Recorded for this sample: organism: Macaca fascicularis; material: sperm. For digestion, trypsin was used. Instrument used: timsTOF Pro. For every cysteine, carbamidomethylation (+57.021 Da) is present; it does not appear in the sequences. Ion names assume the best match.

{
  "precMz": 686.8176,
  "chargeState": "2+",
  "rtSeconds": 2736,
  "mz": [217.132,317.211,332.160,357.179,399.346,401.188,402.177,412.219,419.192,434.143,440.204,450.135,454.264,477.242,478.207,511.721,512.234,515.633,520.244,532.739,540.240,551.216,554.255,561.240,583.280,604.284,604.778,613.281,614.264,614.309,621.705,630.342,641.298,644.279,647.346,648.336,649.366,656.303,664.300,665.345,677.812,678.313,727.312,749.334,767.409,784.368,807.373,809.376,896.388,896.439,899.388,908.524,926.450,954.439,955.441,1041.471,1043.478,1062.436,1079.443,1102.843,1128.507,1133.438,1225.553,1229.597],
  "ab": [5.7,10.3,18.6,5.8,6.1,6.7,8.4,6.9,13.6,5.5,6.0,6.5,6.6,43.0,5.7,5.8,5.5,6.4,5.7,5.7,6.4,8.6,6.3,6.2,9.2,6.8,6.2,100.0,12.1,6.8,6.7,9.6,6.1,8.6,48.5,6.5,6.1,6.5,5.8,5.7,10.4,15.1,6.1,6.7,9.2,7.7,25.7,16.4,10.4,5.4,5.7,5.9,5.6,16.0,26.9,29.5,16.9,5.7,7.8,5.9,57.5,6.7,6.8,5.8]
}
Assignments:
a2 217.132
y3 317.211
b3 332.160
b4 419.192
y4 477.242
FCGI internal 478.207
y9-H2O++ 512.234
y11-H2O++ 604.284
y11++ 613.281
y6 647.346
precursor-H2O++ 677.812
precursor-H2O++ iso1 678.313
y7 807.373
b8 896.388
y8 954.439
y9 1041.471
y10 1128.507
y11 1225.553
First choice: FPSSFCGICGLK
Probability: 99%
Not ruled out: none in contention
Chemical formula: C61H93N15O17S2 | Monoisotopic mass: 1371.6315 Da | Error: -7.9 ppm | Intensity explained: 55% | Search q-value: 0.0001 | Neutral mass: 1371.621 Da